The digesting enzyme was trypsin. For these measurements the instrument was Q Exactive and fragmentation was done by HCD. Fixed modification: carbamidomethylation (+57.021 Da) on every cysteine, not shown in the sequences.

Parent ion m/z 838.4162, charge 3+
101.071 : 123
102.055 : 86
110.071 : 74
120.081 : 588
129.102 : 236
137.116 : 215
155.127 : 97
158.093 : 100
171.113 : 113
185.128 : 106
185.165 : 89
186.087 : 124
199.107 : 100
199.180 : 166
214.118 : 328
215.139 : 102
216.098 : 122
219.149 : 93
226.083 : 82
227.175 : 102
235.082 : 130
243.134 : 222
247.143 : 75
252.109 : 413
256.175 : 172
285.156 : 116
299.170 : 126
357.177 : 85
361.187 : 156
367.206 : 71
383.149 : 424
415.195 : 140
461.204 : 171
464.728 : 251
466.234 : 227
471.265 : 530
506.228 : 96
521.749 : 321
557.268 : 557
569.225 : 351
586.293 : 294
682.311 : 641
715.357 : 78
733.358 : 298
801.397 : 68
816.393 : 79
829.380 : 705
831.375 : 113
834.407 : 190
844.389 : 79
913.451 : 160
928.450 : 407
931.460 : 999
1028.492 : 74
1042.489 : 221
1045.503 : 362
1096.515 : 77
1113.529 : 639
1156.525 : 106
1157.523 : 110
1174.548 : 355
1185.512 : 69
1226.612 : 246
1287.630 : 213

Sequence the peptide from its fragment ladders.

Precursor m/z = 838.4162, charge = 3+, neutral mass = 2512.227 Da.

Series: y; read from: C-terminus; start: water plus a proton (19.018):
y1 155.127: +136.109 = K(+8.01)
y2 256.175: +101.048 = T
y4 471.265: +215.090 = a gap consistent with N + T, or Q + S
y5 586.293: +115.028 = D
y6 733.358: +147.065 = F
y7 834.407: +101.049 = T
y8 931.460: +97.053 = P
y9 1045.503: +114.043 = N
y10 1174.548: +129.045 = E
y11 1287.630: +113.082 = L/I
Delta (MH+ - last y): 1225.60 = an unread stretch

b series read N-terminus first; origin at a proton (1.007):
b2 252.109: +251.102 = a gap consistent with H + N
b3 383.149: +131.040 = M
b4 569.225: +186.076 = W
b5 682.311: +113.086 = L/I
b6 829.380: +147.069 = F
b7 928.450: +99.070 = V
b8 1042.489: +114.039 = N
b9 1113.529: +71.040 = A
b10 1226.612: +113.083 = L/I

Result: (251.102 Da)MWLFVNALLENPTFD(215.090 Da)TK[Label:13C(6)15N(2)], incomplete where a mass is shown. Any L could be I.

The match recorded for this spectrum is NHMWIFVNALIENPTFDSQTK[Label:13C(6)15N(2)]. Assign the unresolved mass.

- NH: calculated 251.102, observed 251.102
- SQ: calculated 215.091, observed 215.090
Calculated mass 2512.230 Da; observed 2512.227 Da.

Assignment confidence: 99%
Marked peaks: y8 931.460 | b6 829.380 | b5 682.311 | b9 1113.529 | imm(F) 120.081 | b9^2 557.268 | y4 471.265 | b3 383.149 | b2 252.109 | b7 928.450 | y9 1045.503 | y10 1174.548 | b4 569.225 | int. VN 214.118 | b8^2 521.749 | y6 733.358 | y5 586.293 | b7^2 464.728 | b10 1226.612 | y8^2 466.234 | int. IE 243.134 | b8 1042.489 | y1-H2O 137.116 | y11 1287.630 | y7 834.407 | y2 256.175 | int. PTFD 461.204 | int. LI-CO 199.180 | y8-H2O 913.451 | int. FVN 361.187 | b6^2 415.195 | b2-NH3 235.082 | int. NAL 299.170 | int. NA 186.087 | imm(Q) 101.071 | int. SQ 216.098 | int. VNA 285.156 | int. PT-CO 171.113 | y10-NH3 1157.523 | y10-H2O 1156.525 | int. AL 185.128 | int. IE-CO 215.139 | int. LI 227.175 | int. NA-CO 158.093 | int. PT 199.107 | y1 155.127 | int. FV-CO 219.149 | imm(E) 102.055 | int. IEN 357.177 | y7-H2O 816.393 | int. FV 247.143 | imm(H) 110.071 | y3-NH3 367.206